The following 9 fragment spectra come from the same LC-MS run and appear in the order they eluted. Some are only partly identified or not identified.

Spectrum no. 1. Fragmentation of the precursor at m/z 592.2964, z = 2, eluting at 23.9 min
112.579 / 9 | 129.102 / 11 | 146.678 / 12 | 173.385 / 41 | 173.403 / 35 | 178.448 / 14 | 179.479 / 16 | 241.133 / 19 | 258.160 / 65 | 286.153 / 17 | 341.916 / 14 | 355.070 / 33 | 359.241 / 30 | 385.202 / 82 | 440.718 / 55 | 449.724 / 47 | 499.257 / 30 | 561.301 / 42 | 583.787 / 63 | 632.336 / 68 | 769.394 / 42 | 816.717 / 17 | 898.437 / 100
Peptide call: WVEHASDIAR
Certainty: almost certain, 99%
Formula: C52H78N16O16
Share of listed intensity explained: 74%
Assignments:
258.160,a2+
286.153,b2+
359.241,y3+
385.202,y7++
440.718,y8-H2O++
449.724,y8++
499.257,y9++
561.301,y5+
583.787,p-NH3++
632.336,y6+
769.394,y7+
898.437,y8+

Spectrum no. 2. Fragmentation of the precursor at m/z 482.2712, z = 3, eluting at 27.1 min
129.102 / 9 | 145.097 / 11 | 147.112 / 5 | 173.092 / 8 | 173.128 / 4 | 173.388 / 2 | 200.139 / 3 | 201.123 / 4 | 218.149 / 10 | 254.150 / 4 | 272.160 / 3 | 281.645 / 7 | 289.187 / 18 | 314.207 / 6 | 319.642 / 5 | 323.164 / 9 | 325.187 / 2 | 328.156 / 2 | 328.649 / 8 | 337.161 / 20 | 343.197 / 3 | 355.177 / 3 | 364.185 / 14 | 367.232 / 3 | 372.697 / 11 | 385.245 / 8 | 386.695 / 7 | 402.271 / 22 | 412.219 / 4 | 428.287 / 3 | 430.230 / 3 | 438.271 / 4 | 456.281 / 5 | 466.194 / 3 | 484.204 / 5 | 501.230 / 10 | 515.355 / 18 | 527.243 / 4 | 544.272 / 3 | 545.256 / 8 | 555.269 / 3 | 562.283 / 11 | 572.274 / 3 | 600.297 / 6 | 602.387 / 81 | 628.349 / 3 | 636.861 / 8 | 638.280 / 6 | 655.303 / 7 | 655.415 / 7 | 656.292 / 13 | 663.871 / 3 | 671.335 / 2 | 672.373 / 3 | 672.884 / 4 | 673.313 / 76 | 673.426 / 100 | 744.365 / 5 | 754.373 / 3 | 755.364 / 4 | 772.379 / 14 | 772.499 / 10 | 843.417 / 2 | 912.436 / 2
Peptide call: TAKEN[+0.9840]QVASLLAAK
Certainty: more likely than not, 75%
Also possible: TAKENQ[+0.9840]VASLLAAK, less likely, 25%
The peaks do not settle the modification site.
Assignments (top candidate):
129.102,y1-H2O+
145.097,y3++
147.112,y1+
173.092,b2+
200.139,y2-H2O+
201.123,y2-NH3+
218.149,y2+
272.160,y3-NH3+
289.187,y3+
314.207,int SLL
328.156,b6-H2O++
328.649,b6-NH3++
337.161,b6++
385.245,y4-NH3+
386.695,b7++
402.271,y4+
412.219,b4-H2O+
430.230,b4+
501.230,int KEN[+0.9840]Q
515.355,y5+
527.243,b5-H2O+
545.256,b5+
602.387,y6+
628.349,y12-NH3++
636.861,y12++
655.303,b6-H2O+
655.415,y7-H2O+
656.292,b6-NH3+
663.871,y13-NH3++
672.373,y13++
673.313,b6+
673.426,y7+
754.373,b7-H2O+
755.364,b7-NH3+
772.379,b7+
772.499,y8+
843.417,b8+
912.436,b9-H2O+

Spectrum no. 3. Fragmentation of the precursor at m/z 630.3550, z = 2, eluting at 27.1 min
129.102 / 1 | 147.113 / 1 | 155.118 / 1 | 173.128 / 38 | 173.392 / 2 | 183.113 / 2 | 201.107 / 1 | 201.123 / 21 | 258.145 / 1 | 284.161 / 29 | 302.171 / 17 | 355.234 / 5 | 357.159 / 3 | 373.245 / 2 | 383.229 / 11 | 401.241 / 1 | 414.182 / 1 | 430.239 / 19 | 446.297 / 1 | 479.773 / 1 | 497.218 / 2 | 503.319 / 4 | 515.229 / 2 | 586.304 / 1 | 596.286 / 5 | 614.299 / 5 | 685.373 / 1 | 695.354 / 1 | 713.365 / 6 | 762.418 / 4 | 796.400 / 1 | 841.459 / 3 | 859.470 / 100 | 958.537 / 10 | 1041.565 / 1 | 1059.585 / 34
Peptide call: TVTVPMQGTVVK
Certainty: almost certain, 99%
Formula: C55H98N14O17S
Share of listed intensity explained: 92%
Assignments:
129.102,y1-H2O+
147.113,y1+
173.128,a2+
183.113,b2-H2O+
201.123,b2+
258.145,int GTV
284.161,b3-H2O+
302.171,b3+
357.159,int PMQ
373.245,a4+
383.229,b4-H2O+
401.241,b4+
414.182,int PMQG
430.239,y8++
446.297,y4+
479.773,y9++
503.319,y5+
515.229,int PMQGT
614.299,int PMQGTV
762.418,y7+
796.400,b8-H2O+
841.459,y8-H2O+
859.470,y8+
958.537,y9+
1059.585,y10+

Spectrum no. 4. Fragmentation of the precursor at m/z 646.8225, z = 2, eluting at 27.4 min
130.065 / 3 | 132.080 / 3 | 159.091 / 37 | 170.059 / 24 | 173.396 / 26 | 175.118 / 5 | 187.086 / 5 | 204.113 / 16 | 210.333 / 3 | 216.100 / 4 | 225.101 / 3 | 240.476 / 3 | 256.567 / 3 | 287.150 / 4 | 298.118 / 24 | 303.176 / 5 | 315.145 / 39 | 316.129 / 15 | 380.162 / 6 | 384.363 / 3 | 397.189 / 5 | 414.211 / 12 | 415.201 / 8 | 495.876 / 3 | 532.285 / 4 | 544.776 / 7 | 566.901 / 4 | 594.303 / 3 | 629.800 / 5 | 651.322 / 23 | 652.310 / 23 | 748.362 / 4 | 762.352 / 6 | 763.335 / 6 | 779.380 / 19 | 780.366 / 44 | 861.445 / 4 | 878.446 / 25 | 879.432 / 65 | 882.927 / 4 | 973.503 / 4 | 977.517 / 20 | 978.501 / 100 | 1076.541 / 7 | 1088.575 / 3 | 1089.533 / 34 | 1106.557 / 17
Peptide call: WQVVQ[+0.9840]GYQQR
Certainty: highly likely, 85%
Also possible: WQVVQGYQ[+0.9840]QR, less likely, 10%
The peaks do not settle the modification site.
Formula: C58H85N17O17
Share of listed intensity explained: 62%
Assignments (top candidate):
159.091,imm W
175.118,y1+
287.150,a2+
298.118,b2-NH3+
303.176,y2+
315.145,b2+
397.189,b3-NH3+
414.211,b3+
594.303,y4+
651.322,y5+
763.335,y6-NH3+
780.366,y6+
879.432,y7+
978.501,y8+
1089.533,y9-NH3+
1106.557,y9+

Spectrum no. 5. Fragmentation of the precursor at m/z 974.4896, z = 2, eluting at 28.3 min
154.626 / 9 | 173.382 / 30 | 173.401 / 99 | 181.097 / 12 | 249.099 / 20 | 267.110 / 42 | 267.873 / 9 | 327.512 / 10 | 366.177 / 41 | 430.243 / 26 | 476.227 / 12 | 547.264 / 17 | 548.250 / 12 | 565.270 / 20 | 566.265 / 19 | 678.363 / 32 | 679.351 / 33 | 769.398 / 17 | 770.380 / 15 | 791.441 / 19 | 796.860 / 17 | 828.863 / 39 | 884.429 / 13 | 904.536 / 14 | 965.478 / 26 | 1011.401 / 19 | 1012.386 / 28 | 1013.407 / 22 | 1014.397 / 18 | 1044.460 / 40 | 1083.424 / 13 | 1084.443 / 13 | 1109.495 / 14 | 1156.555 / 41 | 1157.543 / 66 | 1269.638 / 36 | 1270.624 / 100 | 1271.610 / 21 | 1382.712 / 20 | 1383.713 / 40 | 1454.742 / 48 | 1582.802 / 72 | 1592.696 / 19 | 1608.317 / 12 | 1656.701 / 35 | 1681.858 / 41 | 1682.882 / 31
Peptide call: EHVQAIILC[+57.0215]NPQ[+0.9840]NPTGR
Certainty: about even, 55%
Also possible: EHVQAIILC[+57.0215]NPQN[+0.9840]PTGR, less likely, 25%; EHVQAIILC[+57.0215]N[+0.9840]PQNPTGR, less likely, 20%
The peaks do not settle the modification site.
Assignments (top candidate):
249.099,b2-H2O+
267.110,b2+
366.177,b3+
430.243,y4+
476.227,b4-H2O+
547.264,b5-H2O+
548.250,b5-NH3+
565.270,b5+
678.363,b6+
770.380,y7+
791.441,b7+
884.429,y8+
904.536,b8+
965.478,p-H2O++
1044.460,y9+
1157.543,y10+
1270.624,y11+
1383.713,y12+
1454.742,y13+
1582.802,y14+
1681.858,y15+

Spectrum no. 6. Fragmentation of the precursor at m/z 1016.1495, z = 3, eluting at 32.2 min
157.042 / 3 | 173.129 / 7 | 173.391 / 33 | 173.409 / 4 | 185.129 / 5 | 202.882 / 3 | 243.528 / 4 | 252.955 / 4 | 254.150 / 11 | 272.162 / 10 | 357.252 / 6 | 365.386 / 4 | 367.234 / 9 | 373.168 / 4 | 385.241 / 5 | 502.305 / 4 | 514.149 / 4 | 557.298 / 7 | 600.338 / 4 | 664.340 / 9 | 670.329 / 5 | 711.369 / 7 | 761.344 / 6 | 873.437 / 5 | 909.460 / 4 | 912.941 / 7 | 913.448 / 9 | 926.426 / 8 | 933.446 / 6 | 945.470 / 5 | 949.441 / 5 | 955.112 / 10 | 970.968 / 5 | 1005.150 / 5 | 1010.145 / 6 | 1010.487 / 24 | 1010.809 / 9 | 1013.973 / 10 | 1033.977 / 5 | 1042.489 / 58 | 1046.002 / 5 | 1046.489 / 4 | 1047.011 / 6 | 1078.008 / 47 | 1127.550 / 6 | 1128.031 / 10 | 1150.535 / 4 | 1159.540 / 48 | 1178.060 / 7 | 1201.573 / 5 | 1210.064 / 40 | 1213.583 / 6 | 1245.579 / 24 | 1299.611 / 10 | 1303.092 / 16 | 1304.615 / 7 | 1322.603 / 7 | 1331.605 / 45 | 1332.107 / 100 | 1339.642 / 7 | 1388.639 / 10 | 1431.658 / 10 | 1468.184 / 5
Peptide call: IASIGN[+0.9840]ATYAGSDSEAVVSYRPGDLAM[+15.9949]GEK
Certainty: highly likely, 85%
Formula: C129H204N34O49S
Share of listed intensity explained: 77%
Assignments:
185.129,b2+
254.150,b3-H2O+
272.162,b3+
357.252,a4+
367.234,b4-H2O+
385.241,b4+
557.298,b6+
600.338,y6-CH4SO+
664.340,y6+
670.329,y12++
711.369,b8-H2O+
761.344,y7-H2O+
912.941,y17++
913.448,y17++ iso1
933.446,y9+
945.470,b10-H2O+
1010.145,p-H2O+++
1010.487,p-NH3+++
1013.973,y19++
1033.977,y20-NH3++
1042.489,y20++
1046.002,y21-CH4SO++
1078.008,y21++
1150.535,y22-H2O++
1159.540,y22++
1178.060,y23-CH4SO++
1210.064,y23++
1213.583,y24-CH4SO++
1245.579,y24++
1299.611,y26-CH4SO++
1303.092,y25++
1322.603,y12-NH3+
1331.605,y26++
1332.107,y26++ iso1
1339.642,y12+
1431.658,y28++

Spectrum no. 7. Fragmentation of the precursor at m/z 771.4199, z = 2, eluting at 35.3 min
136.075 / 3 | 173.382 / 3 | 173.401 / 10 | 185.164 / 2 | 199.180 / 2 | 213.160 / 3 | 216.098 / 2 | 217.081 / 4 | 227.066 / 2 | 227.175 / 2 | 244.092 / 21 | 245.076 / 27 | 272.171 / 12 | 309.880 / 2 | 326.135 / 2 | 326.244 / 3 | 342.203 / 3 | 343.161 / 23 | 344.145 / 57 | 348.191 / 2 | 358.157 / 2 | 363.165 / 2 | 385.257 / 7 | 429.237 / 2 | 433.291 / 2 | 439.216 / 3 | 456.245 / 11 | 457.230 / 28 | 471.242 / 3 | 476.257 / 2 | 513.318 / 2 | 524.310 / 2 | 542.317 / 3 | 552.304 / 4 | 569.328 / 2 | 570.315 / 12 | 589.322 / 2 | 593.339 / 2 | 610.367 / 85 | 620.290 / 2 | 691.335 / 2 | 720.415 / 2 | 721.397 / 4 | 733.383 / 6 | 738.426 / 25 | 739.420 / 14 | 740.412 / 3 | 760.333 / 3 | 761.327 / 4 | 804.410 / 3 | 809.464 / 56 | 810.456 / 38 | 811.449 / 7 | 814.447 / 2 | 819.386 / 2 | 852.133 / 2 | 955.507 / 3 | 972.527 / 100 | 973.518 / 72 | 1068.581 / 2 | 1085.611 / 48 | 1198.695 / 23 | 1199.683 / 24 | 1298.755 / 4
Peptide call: DQ[+0.9840]VLLYAQPGALPR
Certainty: highly likely, 95%
Formula: C70H112N18O21
Share of listed intensity explained: 67%
Assignments:
136.075,imm Y
185.164,int VL-CO
199.180,int LL-CO
213.160,int VL
217.081,a2+
227.066,b2-H2O+
227.175,int LL
245.076,b2+
272.171,y2+
326.135,b3-H2O+
326.244,int VLL
342.203,int Q[+0.9840]VL
344.145,b3+
348.191,int LYA
363.165,int YAQ
385.257,y3+
429.237,a4+
439.216,b4-H2O+
457.230,b4+
513.318,y5+
542.317,a5+
552.304,b5-H2O+
570.315,b5+
593.339,y6-NH3+
610.367,y6+
721.397,y7-NH3+
733.383,b6+
738.426,y7+
804.410,b7+
809.464,y8+
955.507,y9-NH3+
972.527,y9+
1068.581,y10-NH3+
1085.611,y10+
1198.695,y11+

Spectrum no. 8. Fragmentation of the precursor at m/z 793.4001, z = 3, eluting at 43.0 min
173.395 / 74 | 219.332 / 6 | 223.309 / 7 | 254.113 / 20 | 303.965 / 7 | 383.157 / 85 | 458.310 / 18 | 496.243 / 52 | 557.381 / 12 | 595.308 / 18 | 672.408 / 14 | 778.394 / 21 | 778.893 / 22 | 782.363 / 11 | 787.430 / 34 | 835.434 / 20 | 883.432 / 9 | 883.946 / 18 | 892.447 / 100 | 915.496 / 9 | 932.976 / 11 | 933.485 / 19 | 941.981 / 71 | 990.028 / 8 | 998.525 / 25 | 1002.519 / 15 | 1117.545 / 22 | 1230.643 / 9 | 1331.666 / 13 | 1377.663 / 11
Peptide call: VN[-17.0265]GELVDISHTLDSQDDVALVR
Certainty: more likely than not, 70%
Assignments:
254.113,b3+
383.157,b4+
458.310,y4+
496.243,b5+
557.381,y5+
595.308,b6+
672.408,y6+
778.394,y14++
778.893,y14++ iso1
787.430,y7+
883.432,y16-H2O++
883.946,y16-NH3++
892.447,y16++
915.496,y8+
932.976,y17-H2O++
933.485,y17-H2O++ iso1
941.981,y17++
998.525,y18++
1002.519,y9+
1117.545,y10+
1230.643,y11+
1331.666,y12+

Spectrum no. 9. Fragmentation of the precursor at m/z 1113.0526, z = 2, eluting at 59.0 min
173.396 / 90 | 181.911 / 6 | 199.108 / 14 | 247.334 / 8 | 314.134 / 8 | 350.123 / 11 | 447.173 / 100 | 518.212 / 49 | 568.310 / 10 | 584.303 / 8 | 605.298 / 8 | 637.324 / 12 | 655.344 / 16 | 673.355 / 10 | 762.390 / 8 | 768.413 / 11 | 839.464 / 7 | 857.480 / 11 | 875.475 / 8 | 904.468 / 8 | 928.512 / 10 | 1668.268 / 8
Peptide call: SLSAAATAIAAFVGFTEVAPTDD
Certainty: highly likely, 90%
Formula: C99H153N23O35
Share of listed intensity explained: 58%
Assignments:
199.108,int PT
314.134,int PTD
350.123,y3+
447.173,y4+
518.212,y5+
584.303,b7-H2O+
655.344,b8-H2O+
673.355,b8+
839.464,b10-H2O+
857.480,b10+
928.512,b11+

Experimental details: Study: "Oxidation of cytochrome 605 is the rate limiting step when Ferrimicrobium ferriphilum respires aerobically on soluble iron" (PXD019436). The sample material stems from Ferrimicrobium acidiphilum DSM 19497. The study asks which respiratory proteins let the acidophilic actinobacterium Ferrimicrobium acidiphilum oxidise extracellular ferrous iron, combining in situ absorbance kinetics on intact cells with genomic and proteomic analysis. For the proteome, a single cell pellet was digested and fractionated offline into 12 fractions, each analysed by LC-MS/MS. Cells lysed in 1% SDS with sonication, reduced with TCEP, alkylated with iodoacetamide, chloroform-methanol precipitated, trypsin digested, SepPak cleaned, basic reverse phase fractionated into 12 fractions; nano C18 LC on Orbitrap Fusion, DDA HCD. The sample: run type: fraction series; strain: DSM 19497; material: cells; fraction: basic reverse phase fraction 08. Proteins were proteolysed with trypsin. MS/MS on Orbitrap Fusion, fragmentation by HCD.